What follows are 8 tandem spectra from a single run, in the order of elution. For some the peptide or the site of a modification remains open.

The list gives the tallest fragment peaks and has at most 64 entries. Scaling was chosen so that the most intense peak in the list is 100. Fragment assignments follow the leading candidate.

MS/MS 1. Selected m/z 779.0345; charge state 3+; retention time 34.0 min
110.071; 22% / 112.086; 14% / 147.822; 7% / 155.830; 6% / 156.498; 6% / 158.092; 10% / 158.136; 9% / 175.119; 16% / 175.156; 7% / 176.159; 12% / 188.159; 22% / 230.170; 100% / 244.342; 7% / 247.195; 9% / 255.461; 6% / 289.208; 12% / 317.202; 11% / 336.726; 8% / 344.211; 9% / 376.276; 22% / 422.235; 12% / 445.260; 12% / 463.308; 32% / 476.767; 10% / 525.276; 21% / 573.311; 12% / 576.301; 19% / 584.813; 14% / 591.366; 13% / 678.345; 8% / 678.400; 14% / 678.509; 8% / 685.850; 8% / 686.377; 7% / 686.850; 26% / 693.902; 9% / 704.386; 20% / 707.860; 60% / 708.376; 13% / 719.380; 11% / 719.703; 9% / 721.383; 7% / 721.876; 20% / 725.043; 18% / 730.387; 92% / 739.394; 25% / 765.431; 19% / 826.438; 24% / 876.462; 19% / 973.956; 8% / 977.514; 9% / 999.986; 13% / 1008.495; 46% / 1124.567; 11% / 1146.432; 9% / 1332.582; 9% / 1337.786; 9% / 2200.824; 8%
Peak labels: y1+ at 376.276, y2+ at 463.308, y3+ at 591.366, y4+ at 678.400, y5+ at 765.431, b1+ at 317.202, b2+ at 445.260, b5++ at 422.235, y6-H2O+ at 876.462, y7-CH4SO+ at 977.514, b5-NH3+ at 826.438, b7-H3PO4++ at 525.276, a1+ at 289.208, imm H at 110.071, imm R-NH3 at 112.086, tag ion at 230.170
Match: [TMT6plex]-SQQNRHS[Phospho]FM[Oxidation]ESSQSK[TMT6plex] - 0.98
Molecular formula: C87[13C]8H154N27[15N]2O35PS
Precursor mass error: -0.5 ppm
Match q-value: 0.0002
From protein: Cyclin-dependent kinase-like 5 (CDKL5, O76039)
Residues the ladder does not order: Q3-R5, H6-E10

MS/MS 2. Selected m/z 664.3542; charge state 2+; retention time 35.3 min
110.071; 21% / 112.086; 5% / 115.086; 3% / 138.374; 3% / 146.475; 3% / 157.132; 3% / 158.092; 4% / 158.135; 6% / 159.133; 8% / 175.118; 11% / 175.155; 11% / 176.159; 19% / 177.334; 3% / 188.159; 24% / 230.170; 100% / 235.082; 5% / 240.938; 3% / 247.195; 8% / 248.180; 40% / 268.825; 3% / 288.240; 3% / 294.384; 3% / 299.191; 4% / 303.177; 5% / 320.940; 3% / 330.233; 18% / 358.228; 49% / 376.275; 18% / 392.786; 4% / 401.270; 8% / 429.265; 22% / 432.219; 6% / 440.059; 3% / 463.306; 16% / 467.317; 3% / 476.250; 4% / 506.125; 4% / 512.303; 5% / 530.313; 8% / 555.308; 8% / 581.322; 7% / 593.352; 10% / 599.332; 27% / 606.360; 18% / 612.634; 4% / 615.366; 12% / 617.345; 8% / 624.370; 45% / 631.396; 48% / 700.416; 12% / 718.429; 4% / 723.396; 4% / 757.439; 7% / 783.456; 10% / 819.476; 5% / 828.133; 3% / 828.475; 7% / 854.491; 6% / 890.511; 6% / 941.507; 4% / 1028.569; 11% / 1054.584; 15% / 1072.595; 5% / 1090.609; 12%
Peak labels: y1+ at 376.275, y2+ at 463.306, y4+ at 631.396, b1+ at 358.228, b2+ at 429.265, b3+ at 530.313, y5-H3PO4+ at 700.416, b3-H2O+ at 512.303, b4-H3PO4+ at 599.332, a1+ at 330.233, a2+ at 401.270, parent-H3PO4++ at 615.366, tag ion at 230.170
Match: [TMT6plex]-QATS[Phospho]PASK[TMT6plex] - 0.90 / [TMT6plex]-QAT[Phospho]SPASK[TMT6plex] - 0.10
The peaks do not settle the modification site.
Molecular formula: C48[13C]8H97N12[15N]2O20P
Precursor mass error: -0.9 ppm
From protein: Nucleolar transcription factor 1 (UBTF, P17480)
Residues the ladder does not order: P5-A6

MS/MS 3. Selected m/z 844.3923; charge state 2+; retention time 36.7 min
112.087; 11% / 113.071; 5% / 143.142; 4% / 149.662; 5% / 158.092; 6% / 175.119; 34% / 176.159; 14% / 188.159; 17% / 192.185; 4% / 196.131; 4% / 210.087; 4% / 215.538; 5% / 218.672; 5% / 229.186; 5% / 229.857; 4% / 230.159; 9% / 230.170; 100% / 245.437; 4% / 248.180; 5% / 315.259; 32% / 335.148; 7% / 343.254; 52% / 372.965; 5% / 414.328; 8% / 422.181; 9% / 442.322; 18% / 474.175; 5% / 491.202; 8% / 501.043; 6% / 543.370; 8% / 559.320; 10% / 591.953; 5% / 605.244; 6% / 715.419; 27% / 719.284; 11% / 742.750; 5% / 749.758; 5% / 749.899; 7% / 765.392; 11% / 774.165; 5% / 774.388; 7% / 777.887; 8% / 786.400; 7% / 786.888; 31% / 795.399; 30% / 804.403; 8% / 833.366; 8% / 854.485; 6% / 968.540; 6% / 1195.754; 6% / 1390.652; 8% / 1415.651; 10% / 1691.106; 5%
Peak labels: y1+ at 175.119, y2+ at 335.148, y3+ at 422.181, b1+ at 343.254, b2+ at 442.322, b3+ at 543.370, b5+ at 715.419, y1-NH3+ at 158.092, y4-H3PO4+ at 491.202, y5-H3PO4+ at 605.244, y6-H3PO4+ at 719.284, b6-NH3+ at 854.485, b7-NH3+ at 968.540, a1+ at 315.259, a2+ at 414.328, parent-H3PO4++ at 795.399, imm R-NH3 at 112.087, tag ion at 230.170
Match: [TMT6plex]-LVTGDRNNS[Phospho]SC[Carbamidomethyl]R - 0.90 / [TMT6plex]-LVTGDRNNSS[Phospho]C[Carbamidomethyl]R - 0.10
The peaks do not settle the modification site.
Molecular formula: C60[13C]4H112N22[15N]O26PS
Precursor mass error: -0.7 ppm
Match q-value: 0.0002
From protein: Gap junction alpha-1 protein (GJA1, P17302)
Residues the ladder does not order: G4-D5, R6-S9

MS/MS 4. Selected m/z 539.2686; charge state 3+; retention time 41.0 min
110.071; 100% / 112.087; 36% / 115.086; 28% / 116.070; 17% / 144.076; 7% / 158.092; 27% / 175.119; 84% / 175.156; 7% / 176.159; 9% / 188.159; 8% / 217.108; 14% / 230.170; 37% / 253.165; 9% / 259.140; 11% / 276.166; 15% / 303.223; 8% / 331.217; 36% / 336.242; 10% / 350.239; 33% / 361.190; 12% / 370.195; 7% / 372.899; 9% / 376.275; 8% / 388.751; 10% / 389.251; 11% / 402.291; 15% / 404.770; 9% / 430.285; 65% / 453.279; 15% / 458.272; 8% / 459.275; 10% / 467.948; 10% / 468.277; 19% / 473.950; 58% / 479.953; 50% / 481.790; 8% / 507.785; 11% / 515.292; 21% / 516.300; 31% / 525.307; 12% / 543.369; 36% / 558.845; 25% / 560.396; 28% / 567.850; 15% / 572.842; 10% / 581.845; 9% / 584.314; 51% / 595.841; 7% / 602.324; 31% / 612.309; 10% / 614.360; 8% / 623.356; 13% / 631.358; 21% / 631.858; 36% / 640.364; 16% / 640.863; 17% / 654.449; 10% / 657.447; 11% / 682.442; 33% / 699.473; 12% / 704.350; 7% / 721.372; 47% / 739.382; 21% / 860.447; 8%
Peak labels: y1+ at 175.119, y2+ at 276.166, y3+ at 389.251, b1+ at 331.217, b2+ at 430.285, b3+ at 543.369, b4+ at 699.473, b4++ at 350.239, y1-NH3+ at 158.092, y2-NH3+ at 259.140, y4-H3PO4+ at 458.272, y5-H3PO4+ at 515.292, b4-NH3+ at 682.442, b6-H3PO4++ at 453.279, b7-H3PO4++ at 481.790, a1+ at 303.223, a2+ at 402.291, imm H at 110.071, imm R-NH3 at 112.087, tag ion at 230.170
Match: [TMT6plex]-TVLRHS[Phospho]GS[Phospho]LTR - 0.95
Molecular formula: C59[13C]4H113N20[15N]O24P2
Precursor mass error: -0.5 ppm
From protein: Phospholipid-transporting ATPase IH (ATP11A, P98196)
Residues the ladder does not order: H5-S8

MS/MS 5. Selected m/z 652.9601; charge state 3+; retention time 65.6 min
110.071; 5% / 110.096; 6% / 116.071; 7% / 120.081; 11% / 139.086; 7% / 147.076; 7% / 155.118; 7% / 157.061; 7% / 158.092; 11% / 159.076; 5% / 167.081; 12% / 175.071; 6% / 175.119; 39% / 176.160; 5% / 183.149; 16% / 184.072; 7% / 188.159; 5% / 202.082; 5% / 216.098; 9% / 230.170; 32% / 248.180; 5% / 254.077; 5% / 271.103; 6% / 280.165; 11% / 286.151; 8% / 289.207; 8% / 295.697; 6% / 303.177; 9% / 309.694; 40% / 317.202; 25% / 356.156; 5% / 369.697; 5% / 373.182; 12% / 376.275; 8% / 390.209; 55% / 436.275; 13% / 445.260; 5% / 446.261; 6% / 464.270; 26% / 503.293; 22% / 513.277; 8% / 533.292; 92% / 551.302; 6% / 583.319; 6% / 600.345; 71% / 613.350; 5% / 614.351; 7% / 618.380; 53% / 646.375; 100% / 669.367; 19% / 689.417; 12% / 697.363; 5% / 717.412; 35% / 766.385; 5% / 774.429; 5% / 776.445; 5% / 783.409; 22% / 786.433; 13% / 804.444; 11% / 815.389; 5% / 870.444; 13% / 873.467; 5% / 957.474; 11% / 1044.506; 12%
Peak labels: y1+ at 175.119, y2+ at 303.177, y3+ at 390.209, y4+ at 503.293, y5+ at 600.345, b1+ at 317.202, b2+ at 464.270, b5+ at 815.389, y1-NH3+ at 158.092, y2-NH3+ at 286.151, y3-NH3+ at 373.182, y5-NH3+ at 583.319, y6-H3PO4+ at 669.367, y7-H3PO4+ at 783.409, y8-H3PO4+ at 870.444, y9-H3PO4+ at 957.474, y10-H3PO4+ at 1044.506, b2-H2O+ at 446.261, b3-H3PO4+ at 533.292, b4-H3PO4+ at 646.375, b5-H3PO4+ at 717.412, b6-H3PO4+ at 804.444, a1+ at 289.207, a2+ at 436.275, SS-CO internal at 147.076, SS-H2O internal at 157.061, AS internal at 159.076, SS internal at 175.071, SN-H2O internal at 184.072, SN internal at 202.082, SQ internal at 216.098, imm F at 120.081, tag ion at 230.170
Match: [TMT6plex]-SFS[Phospho]LASSSNS[Phospho]PISQR - 0.99
Molecular formula: C73[13C]4H128N21[15N]O33P2
Precursor mass error: -0.5 ppm
From protein: Oxysterol-binding protein-related protein 11 (OSBPL11, Q9BXB4)
Residues the ladder does not order: S3-A5, S6-S10

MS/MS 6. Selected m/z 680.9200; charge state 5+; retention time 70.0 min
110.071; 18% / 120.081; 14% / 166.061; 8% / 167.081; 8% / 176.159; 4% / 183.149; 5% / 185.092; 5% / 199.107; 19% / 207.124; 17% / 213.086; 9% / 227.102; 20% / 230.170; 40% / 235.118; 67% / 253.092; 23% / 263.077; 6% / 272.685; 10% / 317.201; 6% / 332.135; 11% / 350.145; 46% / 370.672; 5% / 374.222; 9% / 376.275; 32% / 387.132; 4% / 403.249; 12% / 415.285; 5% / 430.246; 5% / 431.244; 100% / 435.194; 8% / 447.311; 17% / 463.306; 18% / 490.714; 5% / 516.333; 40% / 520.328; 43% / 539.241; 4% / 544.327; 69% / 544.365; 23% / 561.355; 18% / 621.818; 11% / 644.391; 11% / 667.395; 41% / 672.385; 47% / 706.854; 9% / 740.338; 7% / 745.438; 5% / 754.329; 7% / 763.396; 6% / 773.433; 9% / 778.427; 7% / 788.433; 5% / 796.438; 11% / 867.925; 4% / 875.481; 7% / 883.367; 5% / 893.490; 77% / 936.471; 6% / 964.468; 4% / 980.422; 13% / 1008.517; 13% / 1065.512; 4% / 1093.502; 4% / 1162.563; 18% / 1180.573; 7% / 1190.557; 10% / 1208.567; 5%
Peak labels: y1+ at 376.275, y2+ at 463.306, y3+ at 520.328, y4+ at 667.395, y5+ at 796.438, y6+ at 893.490, y7+ at 1008.517, y9++ at 621.818, b1+ at 317.201, b2+ at 374.222, b3+ at 431.244, b4+ at 544.327, b5+ at 672.385, b6+ at 773.433, y5-H2O+ at 778.427, y6-H2O+ at 875.481, a3+ at 403.249, a4+ at 516.333, a5+ at 644.391, a6+ at 745.438, DP-CO internal at 185.092, TP internal at 199.107, PH-CO internal at 207.124, DP internal at 213.086, PE internal at 227.102, PH internal at 235.118, HD internal at 253.092, PHD internal at 350.145, PEC[Carbamidomethyl] internal at 387.132, imm H at 110.071, imm F at 120.081, tag ion at 230.170
Match: [TMT6plex]-SGGLQTPEC[Carbamidomethyl]LS[Phospho]REGS[Phospho]PIPHDPEFGSK[TMT6plex] - 0.65 / [TMT6plex]-SGGLQT[Phospho]PEC[Carbamidomethyl]LSREGS[Phospho]PIPHDPEFGSK[TMT6plex] - 0.25 / [TMT6plex]-SGGLQT[Phospho]PEC[Carbamidomethyl]LS[Phospho]REGSPIPHDPEFGSK[TMT6plex] - 0.05
The peaks do not settle the modification site.
From protein: Forkhead box protein K1 (FOXK1, P85037)

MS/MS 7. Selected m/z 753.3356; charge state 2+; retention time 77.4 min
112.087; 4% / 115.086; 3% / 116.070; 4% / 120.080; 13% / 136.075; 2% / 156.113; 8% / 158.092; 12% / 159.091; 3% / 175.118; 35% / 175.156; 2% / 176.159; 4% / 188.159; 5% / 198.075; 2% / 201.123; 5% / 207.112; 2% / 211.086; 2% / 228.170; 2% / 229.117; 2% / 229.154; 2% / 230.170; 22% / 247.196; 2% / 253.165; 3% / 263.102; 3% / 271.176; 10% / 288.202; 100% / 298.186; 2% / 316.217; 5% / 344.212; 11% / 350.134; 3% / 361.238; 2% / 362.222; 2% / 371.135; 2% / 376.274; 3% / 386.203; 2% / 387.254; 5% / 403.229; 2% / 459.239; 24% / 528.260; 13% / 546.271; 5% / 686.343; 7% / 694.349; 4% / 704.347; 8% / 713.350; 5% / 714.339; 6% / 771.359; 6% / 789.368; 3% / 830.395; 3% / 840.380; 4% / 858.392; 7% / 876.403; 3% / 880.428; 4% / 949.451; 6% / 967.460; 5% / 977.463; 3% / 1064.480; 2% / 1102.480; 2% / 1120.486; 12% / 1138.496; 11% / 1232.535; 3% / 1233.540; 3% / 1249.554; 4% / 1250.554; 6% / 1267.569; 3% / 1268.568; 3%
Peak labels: y1+ at 175.118, y2+ at 288.202, y3+ at 403.229, y6+ at 694.349, y7+ at 880.428, b1+ at 344.212, b2+ at 459.239, y1-NH3+ at 158.092, y2-NH3+ at 271.176, y3-NH3+ at 386.203, y8-H3PO4+ at 949.451, y9-H3PO4+ at 1064.480, b3-H3PO4+ at 528.260, b4-H3PO4+ at 714.339, b5-H3PO4+ at 771.359, b6-H3PO4+ at 858.392, b8-H3PO4+ at 1120.486, a1+ at 316.217, parent-H3PO4++ at 704.347, DL-CO internal at 201.123, DL internal at 229.117, FD internal at 263.102, SFD internal at 350.134, imm R-NH3 at 112.087, imm F at 120.080, imm W at 159.091, tag ion at 230.170
Match: [TMT6plex]-NDS[Phospho]WGSFDLR - 0.99
Molecular formula: C60[13C]4H94N16[15N]O23P
Precursor mass error: +1.1 ppm
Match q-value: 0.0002
From protein: FMR1-interacting protein NUFIP2 (NUFIP2, Q7Z417)
Residues the ladder does not order: G5-F7

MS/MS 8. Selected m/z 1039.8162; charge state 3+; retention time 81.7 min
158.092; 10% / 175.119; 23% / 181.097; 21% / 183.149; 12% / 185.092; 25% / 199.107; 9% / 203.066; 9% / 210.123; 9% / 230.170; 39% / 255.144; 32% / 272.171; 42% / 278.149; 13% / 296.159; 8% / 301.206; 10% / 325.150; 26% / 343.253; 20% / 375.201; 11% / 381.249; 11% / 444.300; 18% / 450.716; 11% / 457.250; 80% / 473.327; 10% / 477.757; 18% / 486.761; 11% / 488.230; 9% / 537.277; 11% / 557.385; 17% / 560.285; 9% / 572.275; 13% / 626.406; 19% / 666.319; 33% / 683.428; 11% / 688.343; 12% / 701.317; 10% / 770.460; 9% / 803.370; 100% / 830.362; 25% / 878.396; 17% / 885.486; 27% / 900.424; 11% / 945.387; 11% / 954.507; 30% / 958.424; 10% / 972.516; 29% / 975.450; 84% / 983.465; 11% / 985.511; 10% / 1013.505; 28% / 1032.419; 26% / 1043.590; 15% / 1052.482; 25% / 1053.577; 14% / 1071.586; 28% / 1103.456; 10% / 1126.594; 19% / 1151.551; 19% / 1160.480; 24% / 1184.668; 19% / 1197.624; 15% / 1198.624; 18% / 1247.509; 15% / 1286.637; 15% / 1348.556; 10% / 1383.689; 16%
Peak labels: y1+ at 175.119, y2+ at 272.171, y4+ at 457.250, y5+ at 572.275, y6+ at 701.317, y7+ at 830.362, y8+ at 945.387, y9+ at 1032.419, y10+ at 1103.456, y11+ at 1160.480, y12+ at 1247.509, y13+ at 1348.556, b1+ at 343.253, b2+ at 444.300, b3+ at 557.385, b7+ at 983.465, y1-NH3+ at 158.092, y2-NH3+ at 255.144, b4-H3PO4+ at 626.406, b5-H3PO4+ at 683.428, b6-H3PO4+ at 770.460, b7-H3PO4+ at 885.486, b8-H3PO4+ at 972.516, b8-H2O+ at 1052.482, b9-H3PO4+ at 1071.586, b9-H2O+ at 1151.551, b10-H3PO4+ at 1184.668, SD internal at 203.066, tag ion at 230.170
Match: [TMT6plex]-LTLS[Phospho]GSDSVILGDTTTSGASDEEDGQPR - 0.70 / [TMT6plex]-LTLSGS[Phospho]DSVILGDTTTSGASDEEDGQPR - 0.30
The peaks do not settle the modification site.
From protein: Serine incorporator 3 (SERINC3, Q13530)

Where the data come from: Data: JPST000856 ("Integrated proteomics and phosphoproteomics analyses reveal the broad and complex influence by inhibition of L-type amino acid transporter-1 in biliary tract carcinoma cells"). The sample was obtained from Homo sapiens. Cleavage enzyme: trypsin. The mass spectrometer used for acquisition was Q Exactive.